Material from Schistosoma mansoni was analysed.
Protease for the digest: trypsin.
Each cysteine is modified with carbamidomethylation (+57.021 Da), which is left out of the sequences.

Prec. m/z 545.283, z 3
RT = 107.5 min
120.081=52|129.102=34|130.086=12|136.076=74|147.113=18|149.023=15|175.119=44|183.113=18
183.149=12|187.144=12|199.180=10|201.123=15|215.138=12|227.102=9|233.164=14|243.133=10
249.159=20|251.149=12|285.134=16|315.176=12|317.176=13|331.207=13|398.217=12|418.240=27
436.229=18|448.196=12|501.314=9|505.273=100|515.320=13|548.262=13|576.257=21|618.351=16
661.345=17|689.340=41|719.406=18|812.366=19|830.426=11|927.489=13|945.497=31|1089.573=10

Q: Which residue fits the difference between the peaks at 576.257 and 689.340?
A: The difference is 113.083, which corresponds to leucine or isoleucine (L/I), residue mass 113.084.

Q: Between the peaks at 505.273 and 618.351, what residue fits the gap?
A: Taking the difference yields 113.078, in agreement with leucine or isoleucine (L/I), residue mass 113.084.

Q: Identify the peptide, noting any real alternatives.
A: AGYFHLPETLSSGVR (prob. 0.99)

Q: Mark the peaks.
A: 120.081 Imm-F, 136.076 Imm-Y, 175.119 y1, 183.113 int(LS-H2O), 187.144 int(TL-CO), 201.123 int(LS), 215.138 int(TL), 227.102 int(PE), 251.149 int(HL), 285.134 int(FH), 331.207 y3, 398.217 int(FHL), 418.240 y4, 448.196 int(YFH), 505.273 y5, 548.262 a5, 576.257 b5, 618.351 y6, 661.345 a6, 689.340 b6, 719.406 y7, 830.426 y8-H2O, 927.489 y9-H2O, 945.497 y9